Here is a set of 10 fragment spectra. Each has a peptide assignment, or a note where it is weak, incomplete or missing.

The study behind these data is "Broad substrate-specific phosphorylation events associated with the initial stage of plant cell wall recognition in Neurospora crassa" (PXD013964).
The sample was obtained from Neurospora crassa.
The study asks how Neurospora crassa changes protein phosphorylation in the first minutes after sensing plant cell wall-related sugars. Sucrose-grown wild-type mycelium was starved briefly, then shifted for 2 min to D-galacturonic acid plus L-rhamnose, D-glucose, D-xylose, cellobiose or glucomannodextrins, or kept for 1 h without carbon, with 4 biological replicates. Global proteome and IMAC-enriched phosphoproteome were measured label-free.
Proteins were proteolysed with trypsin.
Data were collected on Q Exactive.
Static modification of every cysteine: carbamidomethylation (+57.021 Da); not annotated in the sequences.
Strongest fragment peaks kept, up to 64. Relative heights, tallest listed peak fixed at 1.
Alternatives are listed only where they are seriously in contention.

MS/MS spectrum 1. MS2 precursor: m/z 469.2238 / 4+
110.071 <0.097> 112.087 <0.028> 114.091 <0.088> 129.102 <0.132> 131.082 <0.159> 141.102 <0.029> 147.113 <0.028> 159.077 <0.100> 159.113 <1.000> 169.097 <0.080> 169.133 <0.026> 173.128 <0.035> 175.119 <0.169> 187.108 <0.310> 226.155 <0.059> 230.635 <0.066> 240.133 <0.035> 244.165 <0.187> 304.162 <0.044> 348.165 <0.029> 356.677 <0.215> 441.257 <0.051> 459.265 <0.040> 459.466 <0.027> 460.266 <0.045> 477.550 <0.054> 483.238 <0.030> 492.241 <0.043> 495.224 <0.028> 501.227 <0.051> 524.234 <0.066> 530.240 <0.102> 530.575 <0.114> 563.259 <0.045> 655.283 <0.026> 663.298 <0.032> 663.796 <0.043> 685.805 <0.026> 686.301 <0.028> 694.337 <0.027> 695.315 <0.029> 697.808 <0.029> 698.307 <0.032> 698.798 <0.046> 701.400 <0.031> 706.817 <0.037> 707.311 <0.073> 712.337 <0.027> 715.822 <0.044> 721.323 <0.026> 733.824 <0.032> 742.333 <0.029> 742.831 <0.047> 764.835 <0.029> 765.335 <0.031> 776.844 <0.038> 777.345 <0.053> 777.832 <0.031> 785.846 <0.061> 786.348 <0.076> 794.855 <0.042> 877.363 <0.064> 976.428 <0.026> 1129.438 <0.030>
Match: SVVSASSASDRDHDRER
Certainty: very high
Annotation:
mz,ion
110.071,immonium H
112.087,immonium R-NH3
131.082,int(SA-CO)
159.077,int(SA)
159.113,a2
169.097,b2-H2O
175.119,y1
187.108,b2
230.635,y3²⁺
304.162,y2
348.165,y5-NH3²⁺
356.677,y5²⁺
460.266,y3
477.550,y12³⁺
483.238,y7-H2O²⁺
492.241,y7²⁺
501.227,y13³⁺
530.240,y14³⁺
530.575,y14³⁺ 13C
563.259,y15³⁺
663.298,y11-H2O²⁺
663.796,y11-NH3²⁺
694.337,y5-H2O
695.315,y5-NH3
706.817,y12-H2O²⁺
707.311,y12-NH3²⁺
715.822,y12²⁺
742.333,y13-H2O²⁺
742.831,y13-NH3²⁺
777.345,b15-NH3²⁺
785.846,y14-H2O²⁺
786.348,y14-NH3²⁺
794.855,y14²⁺

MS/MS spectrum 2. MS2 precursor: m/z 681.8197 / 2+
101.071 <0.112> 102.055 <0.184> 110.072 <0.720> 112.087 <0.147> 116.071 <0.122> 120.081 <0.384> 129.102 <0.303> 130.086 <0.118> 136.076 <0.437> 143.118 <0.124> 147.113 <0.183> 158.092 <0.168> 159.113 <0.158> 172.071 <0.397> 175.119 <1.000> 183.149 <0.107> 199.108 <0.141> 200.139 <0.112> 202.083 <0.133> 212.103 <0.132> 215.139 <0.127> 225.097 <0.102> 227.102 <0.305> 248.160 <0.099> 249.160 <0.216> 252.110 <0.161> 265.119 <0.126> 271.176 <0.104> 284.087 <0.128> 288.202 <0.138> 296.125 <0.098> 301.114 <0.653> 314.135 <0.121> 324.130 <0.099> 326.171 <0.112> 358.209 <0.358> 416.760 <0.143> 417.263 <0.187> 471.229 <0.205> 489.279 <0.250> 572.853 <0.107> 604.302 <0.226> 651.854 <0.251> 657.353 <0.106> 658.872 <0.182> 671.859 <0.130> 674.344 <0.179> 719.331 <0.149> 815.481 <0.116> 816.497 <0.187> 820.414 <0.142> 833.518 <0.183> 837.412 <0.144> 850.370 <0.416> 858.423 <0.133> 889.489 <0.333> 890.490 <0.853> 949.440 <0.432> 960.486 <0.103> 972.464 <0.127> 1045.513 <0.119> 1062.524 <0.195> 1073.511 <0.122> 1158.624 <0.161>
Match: NGEIVMDDVAGSR
Certainty: very high
Annotation:
mz,ion
102.055,immonium E
112.087,immonium R-NH3
158.092,y1-NH3
172.071,b2
175.119,y1
284.087,b3-NH3
301.114,b3
489.279,y5
604.302,y6
719.331,y7
850.370,y8
949.440,y9
1062.524,y10

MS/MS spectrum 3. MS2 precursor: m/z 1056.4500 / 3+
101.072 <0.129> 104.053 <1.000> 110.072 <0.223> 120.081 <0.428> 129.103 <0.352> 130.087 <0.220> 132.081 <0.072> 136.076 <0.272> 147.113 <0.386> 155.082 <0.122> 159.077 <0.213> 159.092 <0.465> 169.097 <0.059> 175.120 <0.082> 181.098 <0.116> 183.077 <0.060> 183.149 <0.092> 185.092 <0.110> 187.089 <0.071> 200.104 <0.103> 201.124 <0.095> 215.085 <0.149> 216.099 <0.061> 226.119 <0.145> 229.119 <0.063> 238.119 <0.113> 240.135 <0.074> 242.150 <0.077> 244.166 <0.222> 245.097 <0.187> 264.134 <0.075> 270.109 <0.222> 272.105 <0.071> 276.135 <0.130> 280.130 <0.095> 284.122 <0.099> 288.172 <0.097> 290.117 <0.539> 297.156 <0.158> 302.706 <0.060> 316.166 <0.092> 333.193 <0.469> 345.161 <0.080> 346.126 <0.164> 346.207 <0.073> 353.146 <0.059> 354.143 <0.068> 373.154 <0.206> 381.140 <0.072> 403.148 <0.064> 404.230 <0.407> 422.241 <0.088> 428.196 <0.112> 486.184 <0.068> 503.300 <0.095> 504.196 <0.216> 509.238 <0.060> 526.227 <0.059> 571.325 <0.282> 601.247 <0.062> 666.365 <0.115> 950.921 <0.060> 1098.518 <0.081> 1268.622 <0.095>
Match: TGMMTPGDFASLQES(ph)HEGLSTEDYVAWK
Certainty: low
Also possible: TGMMT(ph)PGDFASLQESHEGLSTEDYVAWK (very low); TGMMTPGDFAS(ph)LQESHEGLSTEDYVAWK (very low)
These differ only in where the modification sits.
Annotation for the first candidate:
mz,ion
101.072,immonium Q
104.053,immonium M
110.072,immonium H
120.081,immonium F
129.103,y1-H2O
130.087,y1-NH3
136.076,immonium Y
147.113,y1
155.082,int(PG)
159.077,b2
159.092,immonium W
201.124,int(SL)
242.150,int(LQ)
270.109,int(PGD)
272.105,b3-H2O
290.117,b3
316.166,y2-NH3
333.193,y2
346.126,int(TED)
403.148,b4-H2O
404.230,y3
503.300,y4
504.196,b5-H2O
601.247,b6-H2O
666.365,y5
1098.518,y9
1268.622,y11

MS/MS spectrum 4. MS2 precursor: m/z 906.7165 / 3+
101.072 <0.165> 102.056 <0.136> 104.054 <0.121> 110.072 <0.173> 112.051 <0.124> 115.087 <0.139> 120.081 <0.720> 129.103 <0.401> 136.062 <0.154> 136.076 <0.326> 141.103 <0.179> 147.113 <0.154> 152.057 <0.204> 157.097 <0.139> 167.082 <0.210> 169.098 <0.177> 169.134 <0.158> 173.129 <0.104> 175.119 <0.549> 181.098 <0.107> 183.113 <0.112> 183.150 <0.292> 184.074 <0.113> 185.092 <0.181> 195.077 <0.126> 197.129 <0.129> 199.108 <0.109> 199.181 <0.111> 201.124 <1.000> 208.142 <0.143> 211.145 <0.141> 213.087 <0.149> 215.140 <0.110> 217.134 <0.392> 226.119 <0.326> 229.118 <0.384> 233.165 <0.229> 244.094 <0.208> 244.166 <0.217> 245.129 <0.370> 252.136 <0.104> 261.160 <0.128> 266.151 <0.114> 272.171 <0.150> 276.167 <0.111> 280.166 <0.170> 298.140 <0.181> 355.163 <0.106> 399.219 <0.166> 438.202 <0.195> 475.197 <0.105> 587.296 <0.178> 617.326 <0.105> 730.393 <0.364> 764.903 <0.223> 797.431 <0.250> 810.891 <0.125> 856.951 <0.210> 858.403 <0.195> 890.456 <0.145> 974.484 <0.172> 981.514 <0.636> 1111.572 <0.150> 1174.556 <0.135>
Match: DLSSMYDFDGAGDS(ph)PVPSPLSSHTR
Certainty: moderate
Also possible: DLSS(ph)MYDFDGAGDSPVPSPLSSHTR (very low); DLS(ph)SMYDFDGAGDSPVPSPLSSHTR (very low); DLSSMY(ph)DFDGAGDSPVPSPLSSHTR (very low)
These differ only in where the modification sits.
Annotation for the first candidate:
mz,ion
104.054,immonium M
110.072,immonium H
120.081,immonium F
136.076,immonium Y
175.119,y1
201.124,a2
229.118,b2
244.094,int(DGA)
276.167,y2
298.140,b3-H2O
399.219,y7²⁺
587.296,y5
797.431,y7
981.514,y9

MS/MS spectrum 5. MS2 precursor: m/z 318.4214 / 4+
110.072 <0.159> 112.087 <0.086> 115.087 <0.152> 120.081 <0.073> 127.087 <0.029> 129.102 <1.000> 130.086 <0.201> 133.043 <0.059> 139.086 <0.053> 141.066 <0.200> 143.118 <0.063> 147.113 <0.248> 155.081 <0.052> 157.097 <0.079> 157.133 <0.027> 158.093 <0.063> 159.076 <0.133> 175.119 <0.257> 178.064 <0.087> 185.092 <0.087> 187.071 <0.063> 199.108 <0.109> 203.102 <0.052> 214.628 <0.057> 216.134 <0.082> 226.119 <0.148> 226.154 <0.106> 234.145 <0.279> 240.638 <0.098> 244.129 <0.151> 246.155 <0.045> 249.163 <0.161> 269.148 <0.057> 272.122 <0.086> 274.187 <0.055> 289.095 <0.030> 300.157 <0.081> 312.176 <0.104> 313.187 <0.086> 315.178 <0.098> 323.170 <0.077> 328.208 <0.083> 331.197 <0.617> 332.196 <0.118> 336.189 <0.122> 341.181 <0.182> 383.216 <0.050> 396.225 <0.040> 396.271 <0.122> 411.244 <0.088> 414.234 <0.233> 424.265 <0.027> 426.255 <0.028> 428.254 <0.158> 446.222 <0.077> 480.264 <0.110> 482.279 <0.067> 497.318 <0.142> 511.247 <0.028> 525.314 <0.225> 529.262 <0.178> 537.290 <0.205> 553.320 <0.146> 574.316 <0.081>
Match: ADGLKDPKDPSK
Certainty: very high
Annotation:
mz,ion
129.102,y1-H2O
130.086,y1-NH3
147.113,y1
157.097,y3-H2O²⁺
159.076,a2
187.071,b2
216.134,y2-H2O
234.145,y2
313.187,y3-H2O
331.197,y3
336.189,y6²⁺
341.181,int(KDP)
414.234,int(DGLK)
446.222,y4
574.316,y5

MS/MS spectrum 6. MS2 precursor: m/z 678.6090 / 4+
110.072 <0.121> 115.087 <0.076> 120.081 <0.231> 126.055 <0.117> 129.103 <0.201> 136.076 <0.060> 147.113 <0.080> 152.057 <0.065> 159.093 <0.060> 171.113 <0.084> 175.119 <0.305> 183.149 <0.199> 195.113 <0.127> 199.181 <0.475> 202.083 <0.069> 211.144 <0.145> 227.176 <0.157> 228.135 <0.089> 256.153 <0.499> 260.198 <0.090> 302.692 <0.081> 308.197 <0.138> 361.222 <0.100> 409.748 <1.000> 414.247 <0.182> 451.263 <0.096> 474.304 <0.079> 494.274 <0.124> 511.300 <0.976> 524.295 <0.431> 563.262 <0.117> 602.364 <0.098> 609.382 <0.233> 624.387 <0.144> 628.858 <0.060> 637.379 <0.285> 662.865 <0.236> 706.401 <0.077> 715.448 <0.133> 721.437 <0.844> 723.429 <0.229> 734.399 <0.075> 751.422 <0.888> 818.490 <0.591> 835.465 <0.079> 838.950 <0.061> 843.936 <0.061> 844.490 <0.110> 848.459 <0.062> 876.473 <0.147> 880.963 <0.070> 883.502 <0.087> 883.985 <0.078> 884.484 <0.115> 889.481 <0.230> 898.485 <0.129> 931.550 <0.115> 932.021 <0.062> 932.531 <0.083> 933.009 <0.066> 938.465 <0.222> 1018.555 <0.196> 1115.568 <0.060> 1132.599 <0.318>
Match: RGPVGGINPPPGRS(ph)PTTATPPLPPAAR
Certainty: moderate
Also possible: RGPVGGINPPPGRSPTTAT(ph)PPLPPAAR (very low)
These differ only in where the modification sits.
Annotation for the first candidate:
mz,ion
171.113,int(GI)
175.119,y1
183.149,int(PL-CO)
195.113,int(PP)
211.144,int(PL)
228.135,int(IN)
256.153,y5²⁺
308.197,int(PPL)
361.222,y7²⁺
409.748,y8²⁺
414.247,y4
451.263,y9-H2O²⁺
494.274,y5-NH3
511.300,y5
524.295,b6
609.382,a7
624.387,y6
637.379,b7
662.865,b14-H3PO4²⁺
721.437,y7
723.429,a8
734.399,b8-NH3
751.422,b8
818.490,y8
898.485,b19-H3PO4²⁺
932.021,y19-H3PO4²⁺
932.531,y19-H3PO4²⁺ 13C
938.465,b19-H2O²⁺

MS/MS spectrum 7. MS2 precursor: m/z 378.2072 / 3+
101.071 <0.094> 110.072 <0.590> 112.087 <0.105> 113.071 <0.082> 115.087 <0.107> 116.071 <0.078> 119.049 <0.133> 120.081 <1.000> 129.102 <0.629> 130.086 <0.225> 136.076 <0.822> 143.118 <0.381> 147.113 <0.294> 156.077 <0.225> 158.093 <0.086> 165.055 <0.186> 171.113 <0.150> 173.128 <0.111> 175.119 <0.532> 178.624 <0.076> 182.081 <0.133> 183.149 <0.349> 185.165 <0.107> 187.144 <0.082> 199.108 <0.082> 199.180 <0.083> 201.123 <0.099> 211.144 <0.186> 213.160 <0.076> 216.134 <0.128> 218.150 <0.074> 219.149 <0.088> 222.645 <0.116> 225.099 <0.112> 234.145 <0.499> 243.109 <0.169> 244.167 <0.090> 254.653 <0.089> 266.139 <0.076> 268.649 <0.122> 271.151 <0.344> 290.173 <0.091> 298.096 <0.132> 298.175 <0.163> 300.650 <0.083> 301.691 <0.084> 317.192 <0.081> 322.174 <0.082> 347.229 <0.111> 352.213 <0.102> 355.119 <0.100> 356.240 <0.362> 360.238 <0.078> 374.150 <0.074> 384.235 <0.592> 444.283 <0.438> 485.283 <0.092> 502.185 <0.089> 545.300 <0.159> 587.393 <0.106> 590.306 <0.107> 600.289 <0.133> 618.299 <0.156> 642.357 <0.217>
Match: RNIM(ox)SAPLSK
Certainty: high
Annotation:
mz,ion
112.087,immonium R-NH3
129.102,y1-H2O
130.086,y1-NH3
147.113,y1
216.134,y2-H2O
222.645,y4²⁺
234.145,y2
266.139,b4²⁺
271.151,b2
298.175,int(PLS)
300.650,b5-H2O²⁺
347.229,y3
356.240,a3
384.235,b3
444.283,y4
590.306,a5
600.289,b5-H2O
618.299,b5

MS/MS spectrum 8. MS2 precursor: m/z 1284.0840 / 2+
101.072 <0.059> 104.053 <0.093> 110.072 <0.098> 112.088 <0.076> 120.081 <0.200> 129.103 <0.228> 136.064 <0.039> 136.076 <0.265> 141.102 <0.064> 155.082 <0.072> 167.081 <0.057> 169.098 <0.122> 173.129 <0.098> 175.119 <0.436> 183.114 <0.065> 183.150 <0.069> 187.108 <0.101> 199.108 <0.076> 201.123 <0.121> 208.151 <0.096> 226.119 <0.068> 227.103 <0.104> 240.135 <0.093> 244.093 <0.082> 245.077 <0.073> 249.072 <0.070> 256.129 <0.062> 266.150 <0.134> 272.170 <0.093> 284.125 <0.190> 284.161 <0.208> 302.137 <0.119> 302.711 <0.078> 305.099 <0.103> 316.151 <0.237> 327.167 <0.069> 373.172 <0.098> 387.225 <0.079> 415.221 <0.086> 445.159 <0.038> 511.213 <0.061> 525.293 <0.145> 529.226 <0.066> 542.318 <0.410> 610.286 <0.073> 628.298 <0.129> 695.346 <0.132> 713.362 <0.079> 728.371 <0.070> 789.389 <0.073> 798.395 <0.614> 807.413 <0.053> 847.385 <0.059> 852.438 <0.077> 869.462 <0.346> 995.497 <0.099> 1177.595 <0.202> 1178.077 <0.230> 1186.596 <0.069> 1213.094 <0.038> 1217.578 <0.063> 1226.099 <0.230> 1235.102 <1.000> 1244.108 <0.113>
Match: DSVASSVLDTLQEEGS(ph)PTEPNRR
Certainty: high
Annotation:
mz,ion
101.072,immonium Q
112.088,immonium R-NH3
169.098,int(SV-H2O)
175.119,y1
187.108,int(SV)
199.108,int(PT)
227.103,int(EP)
284.125,b3-H2O
302.137,b3
373.172,b4
387.225,int(SSVL)
415.221,int(SVLD)
525.293,y4-NH3
529.226,b6-H2O
542.318,y4
628.298,b7-H2O
695.346,int(PTEPNR)
798.395,y14-H3PO4²⁺
847.385,y14²⁺
852.438,y7-NH3
869.462,y7
995.497,y9-H3PO4
1177.595,y22-H3PO4²⁺
1217.578,y22-H2O²⁺
1235.102,parent-H3PO4²⁺

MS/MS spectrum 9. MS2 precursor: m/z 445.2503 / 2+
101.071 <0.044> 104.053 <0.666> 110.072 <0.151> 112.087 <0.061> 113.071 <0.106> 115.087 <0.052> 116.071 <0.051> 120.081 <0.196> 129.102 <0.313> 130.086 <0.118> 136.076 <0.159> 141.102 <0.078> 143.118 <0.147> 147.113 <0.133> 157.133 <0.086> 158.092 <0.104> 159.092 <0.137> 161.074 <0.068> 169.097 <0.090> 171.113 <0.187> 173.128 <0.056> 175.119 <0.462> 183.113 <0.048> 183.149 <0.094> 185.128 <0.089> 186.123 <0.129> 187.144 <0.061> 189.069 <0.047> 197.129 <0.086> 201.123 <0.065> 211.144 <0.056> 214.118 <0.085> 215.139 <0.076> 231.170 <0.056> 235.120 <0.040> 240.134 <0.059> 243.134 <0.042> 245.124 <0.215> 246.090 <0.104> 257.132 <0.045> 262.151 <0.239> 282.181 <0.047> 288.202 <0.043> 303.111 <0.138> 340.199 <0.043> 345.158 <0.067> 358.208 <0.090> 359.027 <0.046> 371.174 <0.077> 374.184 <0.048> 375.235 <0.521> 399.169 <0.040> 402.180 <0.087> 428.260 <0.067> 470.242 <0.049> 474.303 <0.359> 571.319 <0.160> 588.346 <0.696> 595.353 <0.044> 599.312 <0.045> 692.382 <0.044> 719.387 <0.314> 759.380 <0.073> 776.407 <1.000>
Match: LGMNVLSR
Certainty: very high
Annotation:
mz,ion
104.053,immonium M
112.087,immonium R-NH3
143.118,a2
158.092,y1-NH3
161.074,int(GM-CO)
171.113,b2
173.128,int(LS-CO)
175.119,y1
183.113,int(LS-H2O)
186.123,int(NV-CO)
189.069,int(GM)
201.123,int(LS)
214.118,int(NV)
245.124,y2-NH3
246.090,int(MN)
262.151,y2
303.111,int(GMN)
345.158,int(MNV)
358.208,y3-NH3
375.235,y3
399.169,b4-NH3
402.180,int(GMNV)
474.303,y4
571.319,y5-NH3
588.346,y5
719.387,y6
759.380,y7-NH3
776.407,y7

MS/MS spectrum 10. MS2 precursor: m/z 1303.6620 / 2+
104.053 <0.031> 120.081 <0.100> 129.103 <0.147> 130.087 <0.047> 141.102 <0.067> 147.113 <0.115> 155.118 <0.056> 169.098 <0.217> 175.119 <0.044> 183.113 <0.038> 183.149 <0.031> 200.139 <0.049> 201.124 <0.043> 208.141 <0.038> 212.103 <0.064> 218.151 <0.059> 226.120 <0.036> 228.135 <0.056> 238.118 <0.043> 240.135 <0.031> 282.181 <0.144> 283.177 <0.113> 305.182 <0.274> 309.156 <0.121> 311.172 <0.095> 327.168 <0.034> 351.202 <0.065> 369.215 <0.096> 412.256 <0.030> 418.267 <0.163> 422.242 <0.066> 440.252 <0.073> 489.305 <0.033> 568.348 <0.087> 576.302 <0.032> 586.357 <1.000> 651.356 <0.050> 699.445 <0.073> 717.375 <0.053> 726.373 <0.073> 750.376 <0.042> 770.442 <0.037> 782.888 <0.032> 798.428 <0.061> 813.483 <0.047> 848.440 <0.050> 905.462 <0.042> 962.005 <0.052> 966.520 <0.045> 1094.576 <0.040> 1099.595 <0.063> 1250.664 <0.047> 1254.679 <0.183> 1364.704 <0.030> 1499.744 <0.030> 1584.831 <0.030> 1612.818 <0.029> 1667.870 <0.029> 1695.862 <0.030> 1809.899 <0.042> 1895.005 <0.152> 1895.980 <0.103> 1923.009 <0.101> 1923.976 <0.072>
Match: AGT(ph)VPSRFPAGAGVNSMLNIPALSAK
Certainty: high
Annotation:
mz,ion
104.053,immonium M
120.081,immonium F
129.103,y1-H2O
130.087,y1-NH3
141.102,int(PA-CO)
147.113,y1
169.098,int(PA)
200.139,y2-H2O
201.124,y2-NH3
212.103,b3-H3PO4
218.151,y2
226.120,int(PAG)
228.135,int(LN)
282.181,int(IPA)
305.182,y3
311.172,b4-H3PO4
369.215,int(PALS)
418.267,y4
440.252,int(PALSA)
489.305,y5
568.348,y6-H2O
576.302,b13-H3PO4²⁺
586.357,y6
651.356,b7-H3PO4
699.445,y7
726.373,b16-H3PO4²⁺
798.428,b8-H3PO4
813.483,y8
848.440,b18-H3PO4²⁺
905.462,b19-H3PO4²⁺
962.005,b20-H3PO4²⁺
966.520,b10-H3PO4
1094.576,b12-H3PO4
1099.595,y22²⁺
1250.664,b14-H3PO4
1254.679,parent-H3PO4²⁺
1364.704,b15-H3PO4
1695.862,b18-H3PO4
1809.899,b19-H3PO4
1923.009,b20-H3PO4